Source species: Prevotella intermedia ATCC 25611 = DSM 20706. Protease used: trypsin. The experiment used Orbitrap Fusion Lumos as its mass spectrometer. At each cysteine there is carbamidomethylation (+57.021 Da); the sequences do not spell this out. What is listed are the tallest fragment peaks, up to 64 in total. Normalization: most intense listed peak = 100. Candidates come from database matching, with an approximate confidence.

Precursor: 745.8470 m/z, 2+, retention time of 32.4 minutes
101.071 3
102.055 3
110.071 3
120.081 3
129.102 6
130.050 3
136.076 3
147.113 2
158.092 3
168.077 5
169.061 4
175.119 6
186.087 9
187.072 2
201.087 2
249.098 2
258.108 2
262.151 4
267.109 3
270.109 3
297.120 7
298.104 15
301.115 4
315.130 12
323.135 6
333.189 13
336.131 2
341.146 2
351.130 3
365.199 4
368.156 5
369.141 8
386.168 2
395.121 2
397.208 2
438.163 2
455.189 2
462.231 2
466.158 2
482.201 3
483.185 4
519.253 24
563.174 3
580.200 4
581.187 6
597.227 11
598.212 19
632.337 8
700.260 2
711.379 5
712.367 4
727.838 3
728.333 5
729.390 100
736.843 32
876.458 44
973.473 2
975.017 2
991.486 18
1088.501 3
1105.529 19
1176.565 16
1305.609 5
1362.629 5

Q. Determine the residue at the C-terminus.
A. Arginine, R.

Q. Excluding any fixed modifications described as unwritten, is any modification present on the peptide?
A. No reportable modification.

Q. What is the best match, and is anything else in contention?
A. QGEANDFPIGEASR
Est. probability: 0.99

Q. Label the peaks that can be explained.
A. 101.071 [a1], 102.055 [imm(E)], 120.081 [imm(F)], 158.092 [a2], 168.077 [b2-H2O], 169.061 [b2-NH3], 175.119 [y1], 186.087 [b2], 187.072 [internal GE], 201.087 [internal EA], 258.108 [internal GEA], 262.151 [y2], 297.120 [b3-H2O], 298.104 [b3-NH3], 301.115 [internal AND], 315.130 [b3], 333.189 [y3], 365.199 [y7++], 368.156 [b4-H2O], 369.141 [b4-NH3], 386.168 [b4], 397.208 [internal PIGE], 462.231 [y4], 482.201 [b5-H2O], 483.185 [b5-NH3], 519.253 [y5], 597.227 [b6-H2O], 598.212 [b6-NH3], 632.337 [y6], 711.379 [y7-H2O], 712.367 [y7-NH3], 729.390 [y7], 736.843 [prec-H2O++], 876.458 [y8], 973.473 [y9-H2O], 991.486 [y9], 1088.501 [y10-NH3], 1105.529 [y10], 1176.565 [y11], 1305.609 [y12], 1362.629 [y13]

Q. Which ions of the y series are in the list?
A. y1, y2, y3, y4, y5, y6, y7, y8, y9, y10, y11, y12 and y13.